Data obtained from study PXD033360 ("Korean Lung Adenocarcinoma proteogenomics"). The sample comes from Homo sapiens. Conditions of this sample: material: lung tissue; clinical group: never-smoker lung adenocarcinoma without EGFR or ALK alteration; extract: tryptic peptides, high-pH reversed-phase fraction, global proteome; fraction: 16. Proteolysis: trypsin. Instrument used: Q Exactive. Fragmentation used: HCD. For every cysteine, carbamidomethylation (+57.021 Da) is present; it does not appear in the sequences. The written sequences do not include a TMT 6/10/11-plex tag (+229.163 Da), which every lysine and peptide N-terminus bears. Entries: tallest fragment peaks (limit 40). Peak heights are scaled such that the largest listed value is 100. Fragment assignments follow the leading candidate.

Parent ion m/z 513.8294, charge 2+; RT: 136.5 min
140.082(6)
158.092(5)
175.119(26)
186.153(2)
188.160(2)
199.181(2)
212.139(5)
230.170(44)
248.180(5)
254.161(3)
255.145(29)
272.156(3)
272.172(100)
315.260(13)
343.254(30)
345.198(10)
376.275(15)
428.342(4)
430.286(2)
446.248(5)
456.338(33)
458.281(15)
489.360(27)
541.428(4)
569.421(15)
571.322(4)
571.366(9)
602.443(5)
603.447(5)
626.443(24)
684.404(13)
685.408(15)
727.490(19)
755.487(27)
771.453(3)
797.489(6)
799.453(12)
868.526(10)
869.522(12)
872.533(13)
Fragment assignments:
ion	m/z
y1	175.119
y2	272.172
y5	571.322
y6	684.404
b1	343.254
b2	456.338
b3	569.421
b4	626.443
b5	755.487
y1-NH3	158.092
y2-H2O	254.161
y2-NH3	255.145
a1	315.260
a2	428.342
a3	541.428
a5	727.490
whole tag	230.170
Best candidate: LLIGEPR
How sure: confident
Mods: only the fixed ones; Backbone bonds with an ion: 6 of 6; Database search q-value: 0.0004; Protein match: Cleavage stimulation factor subunit 2 tau variant (CSTF2T, Q9H0L4); Protein positions: 390-396; Protein's organism: Homo sapiens; Precursor neutral mass: 1025.644 Da; Stretches of unproven order: none
Another precursor seems to contribute: DLLNNHILK, 3+, precursor 513.32. Ions: y1 376.275, b2 458.281, y2 489.360, b3 571.366, y3 602.443, b4 685.408, b5 799.453